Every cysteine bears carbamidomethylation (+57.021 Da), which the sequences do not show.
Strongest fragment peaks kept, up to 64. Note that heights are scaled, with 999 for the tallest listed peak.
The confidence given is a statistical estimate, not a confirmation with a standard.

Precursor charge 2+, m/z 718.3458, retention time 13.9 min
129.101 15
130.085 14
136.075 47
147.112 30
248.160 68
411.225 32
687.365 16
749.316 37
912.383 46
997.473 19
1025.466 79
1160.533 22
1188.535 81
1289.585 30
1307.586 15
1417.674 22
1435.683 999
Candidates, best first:
* ARDYNEYLYTK	99%
Calculated mass: 1434.6779 Da | Precursor error: -0.6 ppm | Share of listed intensity explained: 98% | Backbone bonds with an ion: 5 of 10 | Order not shown by the fragments: A1-E6
Labelled peaks: 147.112 y1+; 248.160 y2+; 411.225 y3+; 687.365 y5+; 749.316 b6+; 912.383 b7+; 1025.466 b8+; 1188.535 b9+; 1289.585 b10+; 129.101 y1-H2O+; 130.085 y1-NH3+; 997.473 a8+; 1160.533 a9+; 1435.683 p+; 136.075 immonium Y

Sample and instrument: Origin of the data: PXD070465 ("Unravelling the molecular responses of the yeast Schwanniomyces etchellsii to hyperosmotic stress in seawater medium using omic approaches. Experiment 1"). Recorded for this sample: organism: Schwanniomyces etchellsii; strain: CECT 11406; material: yeast cells. Proteolysis: trypsin. The data come from TripleTOF 6600+.